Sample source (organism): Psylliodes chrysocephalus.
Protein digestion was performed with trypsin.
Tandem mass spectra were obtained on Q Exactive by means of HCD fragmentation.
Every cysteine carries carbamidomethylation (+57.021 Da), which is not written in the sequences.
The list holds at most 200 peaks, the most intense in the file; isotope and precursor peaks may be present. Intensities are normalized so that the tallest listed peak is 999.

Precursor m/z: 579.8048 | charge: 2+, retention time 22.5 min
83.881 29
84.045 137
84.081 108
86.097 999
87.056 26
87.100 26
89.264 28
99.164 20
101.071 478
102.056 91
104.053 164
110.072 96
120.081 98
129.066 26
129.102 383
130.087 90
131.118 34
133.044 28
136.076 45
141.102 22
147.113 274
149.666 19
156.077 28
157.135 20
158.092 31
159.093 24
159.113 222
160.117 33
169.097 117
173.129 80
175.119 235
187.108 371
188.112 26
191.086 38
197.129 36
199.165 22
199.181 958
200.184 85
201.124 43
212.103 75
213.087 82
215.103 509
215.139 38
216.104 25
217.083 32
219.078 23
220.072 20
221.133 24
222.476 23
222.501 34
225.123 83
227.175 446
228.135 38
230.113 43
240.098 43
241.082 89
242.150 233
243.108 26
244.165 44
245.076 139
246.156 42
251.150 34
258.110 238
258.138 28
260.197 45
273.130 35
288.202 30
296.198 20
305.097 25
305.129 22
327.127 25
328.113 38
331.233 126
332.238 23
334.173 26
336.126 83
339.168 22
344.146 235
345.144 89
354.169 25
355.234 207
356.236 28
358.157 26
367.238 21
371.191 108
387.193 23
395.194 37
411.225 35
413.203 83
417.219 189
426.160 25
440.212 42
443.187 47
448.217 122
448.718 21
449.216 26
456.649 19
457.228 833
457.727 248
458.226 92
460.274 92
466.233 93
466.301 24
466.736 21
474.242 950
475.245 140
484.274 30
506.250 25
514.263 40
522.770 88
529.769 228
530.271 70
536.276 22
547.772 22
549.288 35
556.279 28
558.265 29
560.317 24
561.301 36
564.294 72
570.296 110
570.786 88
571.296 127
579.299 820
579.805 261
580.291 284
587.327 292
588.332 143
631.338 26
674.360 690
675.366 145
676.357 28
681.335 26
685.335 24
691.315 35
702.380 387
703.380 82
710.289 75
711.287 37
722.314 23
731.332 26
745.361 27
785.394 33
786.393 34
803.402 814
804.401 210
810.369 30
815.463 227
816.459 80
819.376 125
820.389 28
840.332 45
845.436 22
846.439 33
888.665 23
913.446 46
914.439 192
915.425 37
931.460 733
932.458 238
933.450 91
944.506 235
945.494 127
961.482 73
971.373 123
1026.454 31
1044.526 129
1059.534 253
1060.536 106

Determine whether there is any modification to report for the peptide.
None to report.

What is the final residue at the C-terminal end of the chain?
Lysine, symbol K.

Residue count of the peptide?
Residue count: 10.

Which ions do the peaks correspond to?
147.113: y1+ +K, 260.197: y2+ +I, 331.233: y3+ +A, 460.274: y4+ +E, 702.380: y6+ +NQ, 815.463: y7+ +L, 944.506: y8+ +E, 1059.534: y9+ +D, 215.103: b2+ +VD, 344.146: b3+ +E, 457.228: b4+ +L, 129.102: y1-H2O+, 130.087: y1-NH3+, 810.369: b7-H2O+, 187.108: a2+, 571.296: p-NH3++, 579.805: p++, 443.187: NQEA internal, 84.045: imm(E-H2O), 84.081: imm(K-NH3), 86.097: imm(L/I), 87.056: imm(N), 101.071: imm(Q), 102.056: imm(E), 87.100: imm(L/I) isotope, 188.112: a2+ isotope, 216.104: b2+ isotope, 332.238: y3+ isotope, 703.380: y6+ isotope, 816.459: y7+ isotope, 1060.536: y9+ isotope

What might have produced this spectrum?
* VDELNQEAIK (99%)

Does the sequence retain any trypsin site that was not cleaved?
Count: 0.

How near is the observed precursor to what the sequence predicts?
Against the calculated m/z of 579.8037, the error is +1.9 ppm.